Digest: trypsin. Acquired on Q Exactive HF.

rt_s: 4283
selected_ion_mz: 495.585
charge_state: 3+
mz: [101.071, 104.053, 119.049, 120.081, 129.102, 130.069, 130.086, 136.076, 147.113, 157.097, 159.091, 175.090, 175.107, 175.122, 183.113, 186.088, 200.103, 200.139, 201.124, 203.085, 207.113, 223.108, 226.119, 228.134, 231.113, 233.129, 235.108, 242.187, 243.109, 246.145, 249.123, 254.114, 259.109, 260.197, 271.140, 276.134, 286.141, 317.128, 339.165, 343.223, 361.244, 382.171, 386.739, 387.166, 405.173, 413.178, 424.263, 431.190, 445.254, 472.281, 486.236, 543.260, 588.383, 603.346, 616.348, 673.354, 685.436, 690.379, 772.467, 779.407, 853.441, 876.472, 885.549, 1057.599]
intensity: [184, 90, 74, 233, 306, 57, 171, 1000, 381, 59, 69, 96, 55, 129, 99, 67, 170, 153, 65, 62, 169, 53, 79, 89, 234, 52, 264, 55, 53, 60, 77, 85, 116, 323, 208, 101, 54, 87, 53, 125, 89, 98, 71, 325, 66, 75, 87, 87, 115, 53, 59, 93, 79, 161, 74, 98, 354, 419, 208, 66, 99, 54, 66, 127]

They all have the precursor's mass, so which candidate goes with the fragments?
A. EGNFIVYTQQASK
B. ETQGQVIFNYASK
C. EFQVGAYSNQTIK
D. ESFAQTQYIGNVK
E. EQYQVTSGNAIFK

C. b and y ions with a match: 1 for A, 1 for B, 7 for C, 1 for D and 1 for E.

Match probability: 99%
Annotation: immonium Q at 101.071, immonium F at 120.081, y1-H2O at 129.102, y1-NH3 at 130.086, immonium Y at 136.076, y1 at 147.113, int(VG) at 157.097, int(QV-CO) at 200.139, int(AY-CO) at 207.113, int(QV) at 228.134, int(AY) at 235.108, y2-H2O at 242.187, int(NQ) at 243.109, a2 at 249.123, b2-H2O at 259.109, y2 at 260.197, int(FQ) at 276.134, y3 at 361.244, b3-H2O at 387.166, b3 at 405.173, int(SNQT) at 431.190, y4-NH3 at 472.281, b4-H2O at 486.236, b5-H2O at 543.260, y5 at 603.346, y6-NH3 at 673.354, y6 at 690.379, y7 at 853.441
Probably co-isolated: MANLGDISPSVVKR, charge 3, m/z 496.27; its peaks: b2 at 203.085, b3 at 317.128, y5 at 588.383, y6 at 685.436, y7 at 772.467, y8 at 885.549, y10 at 1057.599